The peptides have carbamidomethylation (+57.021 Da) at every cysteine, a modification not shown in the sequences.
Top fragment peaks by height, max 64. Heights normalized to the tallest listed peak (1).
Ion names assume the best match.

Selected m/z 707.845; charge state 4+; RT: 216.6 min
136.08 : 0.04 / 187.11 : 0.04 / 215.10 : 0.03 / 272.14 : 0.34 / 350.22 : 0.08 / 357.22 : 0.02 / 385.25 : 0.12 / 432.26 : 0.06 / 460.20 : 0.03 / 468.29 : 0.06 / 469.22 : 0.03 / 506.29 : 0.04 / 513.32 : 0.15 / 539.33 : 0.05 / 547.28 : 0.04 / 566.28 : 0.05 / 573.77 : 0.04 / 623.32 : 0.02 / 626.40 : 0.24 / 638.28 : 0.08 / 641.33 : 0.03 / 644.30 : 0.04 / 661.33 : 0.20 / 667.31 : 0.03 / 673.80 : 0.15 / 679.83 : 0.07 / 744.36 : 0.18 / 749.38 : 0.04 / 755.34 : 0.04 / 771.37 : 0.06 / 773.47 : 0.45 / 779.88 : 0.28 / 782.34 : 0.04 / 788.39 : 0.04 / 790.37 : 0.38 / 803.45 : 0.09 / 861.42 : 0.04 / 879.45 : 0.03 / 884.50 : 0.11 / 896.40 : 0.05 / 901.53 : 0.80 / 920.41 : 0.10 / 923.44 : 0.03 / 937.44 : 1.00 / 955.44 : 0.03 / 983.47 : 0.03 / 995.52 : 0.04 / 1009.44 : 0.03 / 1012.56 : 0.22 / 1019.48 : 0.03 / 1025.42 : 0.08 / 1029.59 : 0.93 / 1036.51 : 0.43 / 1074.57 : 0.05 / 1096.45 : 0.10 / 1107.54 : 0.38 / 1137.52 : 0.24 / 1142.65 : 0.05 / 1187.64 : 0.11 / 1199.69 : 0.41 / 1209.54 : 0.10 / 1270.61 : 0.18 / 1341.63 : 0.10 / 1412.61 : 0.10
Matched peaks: y(3) +KER 432.26, y(4) +D 547.28, y(5) +N 661.33, y(6) +E 790.37, y(7) +F 937.44, y(7) 2+ 469.22, y(8) +V 1036.51, y(9) +A 1107.54, y(10) +Y 1270.61, b(3) +LVH 350.22, b(8) 879.45, b(10) 2+ +HD 566.28, b(12) 2+ +LN 679.83, b(13) 2+ +E 744.36, b(14) 2+ +A 779.88, b(15) 2+ +Y 861.42, y(5)-NH3 644.30, y(7)-NH3 920.41, y(8)-NH3 1019.48, b(14)-NH3 2+ 771.37, Y immonium 136.08
Sequence: LVHLSEAEHDLNEAYAVFENDKER
Probability correct: 99%
Calculated monoisotopic mass: 2827.3413 Da; Share of listed intensity explained: 39%; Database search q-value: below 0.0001; Organism: Toxoplasma gondii; Neutral mass: 2827.351 Da
Looks chimeric with: DVGLQQFIQLPR/2 at m/z 707.40, with b(2) 215.10, y(4) 513.32, y(5) 626.40, b(6) 641.33, y(6) 773.47, b(7) 788.39, y(7) 901.53, y(8) 1029.59, y(10) 1199.69

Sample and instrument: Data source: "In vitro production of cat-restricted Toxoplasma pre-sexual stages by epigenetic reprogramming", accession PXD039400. Species in the dataset: Homo sapiens and Toxoplasma gondii RH. Experimental condition: strain: RH AP2XII-1 mAID / AP2XI-2 mAID; material: infected human foreskin fibroblast cells; genotype: AP2XII-1 and AP2XI-2 conditional double knockdown (auxin-inducible degron); treatment: indole-3-acetic acid (AP2 depletion); time: 48 h; medium: DMEM with 10% fetal bovine serum. Peptides were produced with trypsin as the protease. MS instrument: Q Exactive HF.